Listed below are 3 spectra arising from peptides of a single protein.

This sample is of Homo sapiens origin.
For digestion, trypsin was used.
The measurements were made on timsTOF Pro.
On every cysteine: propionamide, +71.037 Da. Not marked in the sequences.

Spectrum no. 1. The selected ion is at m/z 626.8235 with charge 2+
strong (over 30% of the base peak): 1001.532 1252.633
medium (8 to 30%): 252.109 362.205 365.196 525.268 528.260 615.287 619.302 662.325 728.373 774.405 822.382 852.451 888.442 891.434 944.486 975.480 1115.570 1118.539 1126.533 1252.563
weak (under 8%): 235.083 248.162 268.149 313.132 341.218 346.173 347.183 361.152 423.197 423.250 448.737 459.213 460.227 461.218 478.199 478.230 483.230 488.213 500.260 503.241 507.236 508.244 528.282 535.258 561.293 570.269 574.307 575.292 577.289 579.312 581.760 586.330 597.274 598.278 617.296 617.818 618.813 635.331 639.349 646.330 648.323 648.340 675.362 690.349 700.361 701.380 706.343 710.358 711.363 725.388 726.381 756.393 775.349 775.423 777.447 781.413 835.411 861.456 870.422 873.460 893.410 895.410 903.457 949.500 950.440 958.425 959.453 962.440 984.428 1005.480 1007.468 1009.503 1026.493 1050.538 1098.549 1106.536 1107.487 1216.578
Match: HNIYSIYNTK (prob. 99%)
Assignments:
| m/z | ion |
|---|---|
| 1252.63 | parent |
| 1001.53 | y8 |
| 1115.57 | y9 |
| 888.44 | y7 |
| 728.37 | b6 |
| 525.27 | y4 |
| 365.20 | b3 |
| 252.11 | b2 |
| 891.43 | b7 |
| 362.21 | y3 |
| 528.26 | b4 |
| 615.29 | b5 |
| 248.16 | y2 |
| 508.24 | y4-NH3 |
| 725.39 | y6 |
| 1106.54 | b9 |
| 710.36 | b6-H2O |
| 347.18 | b3-H2O |
| 870.42 | y7-H2O |
| 597.27 | b5-H2O |
| 1005.48 | b8 |
| 1098.55 | y9-NH3 |
| 500.26 | a4 |
| 235.08 | b2-NH3 |
| 478.23 | int. NIYS |
| 617.82 | parent-H2O 2+ |
| 503.24 | b8 2+ |

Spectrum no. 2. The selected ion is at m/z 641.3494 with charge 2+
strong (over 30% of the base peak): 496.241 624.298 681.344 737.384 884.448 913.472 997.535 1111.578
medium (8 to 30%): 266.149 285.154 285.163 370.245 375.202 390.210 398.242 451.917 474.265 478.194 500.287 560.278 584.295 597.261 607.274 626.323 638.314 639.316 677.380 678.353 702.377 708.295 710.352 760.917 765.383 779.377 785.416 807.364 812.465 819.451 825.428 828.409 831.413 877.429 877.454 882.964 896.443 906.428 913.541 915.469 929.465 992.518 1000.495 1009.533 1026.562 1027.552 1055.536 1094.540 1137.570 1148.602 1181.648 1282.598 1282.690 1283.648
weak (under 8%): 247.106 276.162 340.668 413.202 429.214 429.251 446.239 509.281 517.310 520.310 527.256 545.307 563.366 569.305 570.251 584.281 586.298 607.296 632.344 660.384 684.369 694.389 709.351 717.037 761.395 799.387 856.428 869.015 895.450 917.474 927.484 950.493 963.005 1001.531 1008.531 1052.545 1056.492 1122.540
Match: AVNLFLQGYEK (prob. 99%)
Assignments:
| m/z | ion |
|---|---|
| 884.45 | y7 |
| 737.38 | y6 |
| 1111.58 | y9 |
| 997.54 | y8 |
| 496.24 | y4 |
| 624.30 | y5 |
| 285.15 | b3 |
| 607.27 | y5-NH3 |
| 375.20 | int. NLF |
| 370.25 | a4 |
| 1094.54 | y9-NH3 |
| 398.24 | b4 |
| 478.19 | int. QGYE |
| 545.31 | b5 |
| 517.31 | a5 |
| 446.24 | int. FLQG |
| 632.34 | parent-H2O 2+ |
Probable co-eluting peptide: SPLDPQASSSAGLVLHATFPGHSQR (4+), giving y3 390.21, b4 413.20, b6 638.31, y6 681.34, b7 709.35, y7 828.41, y8 929.47, y9 1000.50

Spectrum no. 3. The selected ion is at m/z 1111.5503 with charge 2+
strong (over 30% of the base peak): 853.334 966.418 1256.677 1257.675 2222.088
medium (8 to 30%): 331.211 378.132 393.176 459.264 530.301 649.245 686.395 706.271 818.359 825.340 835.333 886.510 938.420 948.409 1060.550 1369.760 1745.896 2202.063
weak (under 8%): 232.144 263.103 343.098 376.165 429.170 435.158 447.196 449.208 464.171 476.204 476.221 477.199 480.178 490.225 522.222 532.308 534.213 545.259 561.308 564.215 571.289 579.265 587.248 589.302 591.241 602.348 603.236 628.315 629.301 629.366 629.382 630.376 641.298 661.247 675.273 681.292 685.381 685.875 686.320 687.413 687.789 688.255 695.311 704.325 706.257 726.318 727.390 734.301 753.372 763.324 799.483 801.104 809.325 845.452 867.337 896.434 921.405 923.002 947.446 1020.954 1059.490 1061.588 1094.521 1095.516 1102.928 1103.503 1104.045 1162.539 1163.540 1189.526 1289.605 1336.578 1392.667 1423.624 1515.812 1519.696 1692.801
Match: DFDVGDGFIPVCSLGVAQVGR (prob. 99%)
Assignments:
| m/z | ion |
|---|---|
| 2222.09 | parent |
| 966.42 | b9 |
| 853.33 | b8 |
| 1256.68 | y12 |
| 1369.76 | y13 |
| 825.34 | a8 |
| 686.40 | y7 |
| 530.30 | y5 |
| 1060.55 | y10 |
| 938.42 | a9 |
| 948.41 | b9-H2O |
| 1745.90 | y17 |
| 835.33 | b8-H2O |
| 886.51 | y9 |
| 706.27 | b7 |
| 378.13 | b3 |
| 331.21 | y3 |
| 649.25 | b6 |
| 459.26 | y4 |
| 1163.54 | b11 13C |
| 688.26 | b7-H2O |
| 534.21 | b5 |
| 799.48 | y8 |
| 1162.54 | b11 |
| 1336.58 | b12 |
| 1692.80 | b16 |
| 477.20 | b4 |
| 685.38 | y13 2+ |
| 629.37 | y6 |
| 232.14 | y2 |
| 923.00 | y18 2+ |
| 263.10 | b2 |
| 1423.62 | b13 |
| 628.32 | int. PVCSLG |
| 571.29 | int. PVCSL |

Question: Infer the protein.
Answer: Ryanodine receptor 2 (RYR2, Q92736).